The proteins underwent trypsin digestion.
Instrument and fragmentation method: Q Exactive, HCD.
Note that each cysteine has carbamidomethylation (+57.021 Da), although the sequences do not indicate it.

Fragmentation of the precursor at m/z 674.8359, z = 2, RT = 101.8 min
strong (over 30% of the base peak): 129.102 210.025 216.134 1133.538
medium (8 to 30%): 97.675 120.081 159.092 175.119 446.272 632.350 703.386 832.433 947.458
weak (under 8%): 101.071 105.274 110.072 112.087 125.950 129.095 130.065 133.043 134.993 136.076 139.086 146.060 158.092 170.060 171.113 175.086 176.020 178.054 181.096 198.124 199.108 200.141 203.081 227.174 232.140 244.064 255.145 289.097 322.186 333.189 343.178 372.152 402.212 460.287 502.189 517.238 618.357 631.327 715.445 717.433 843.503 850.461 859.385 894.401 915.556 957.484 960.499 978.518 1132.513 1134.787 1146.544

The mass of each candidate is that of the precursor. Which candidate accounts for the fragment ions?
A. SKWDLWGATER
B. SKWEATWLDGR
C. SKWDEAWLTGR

Answer: C
Looking at matched b and y ions, we get 8 for A, 7 for B and 13 for C.

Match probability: 0.99
Ion assignments: 175.119 [y1 +R], 232.140 [y2 +G], 333.189 [y3 +T], 446.272 [y4 +L], 632.350 [y5 +W], 703.386 [y6 +A], 832.433 [y7 +E], 947.458 [y8 +D], 1133.538 [y9 +W], 631.327 [y10++ +K], 216.134 [b2 +SK], 402.212 [b3 +W], 517.238 [b4 +D], 158.092 [y1-NH3], 198.124 [b2-H2O], 199.108 [b2-NH3], 502.189 [WDEA internal], 112.087 [imm R-NH3], 159.092 [imm W]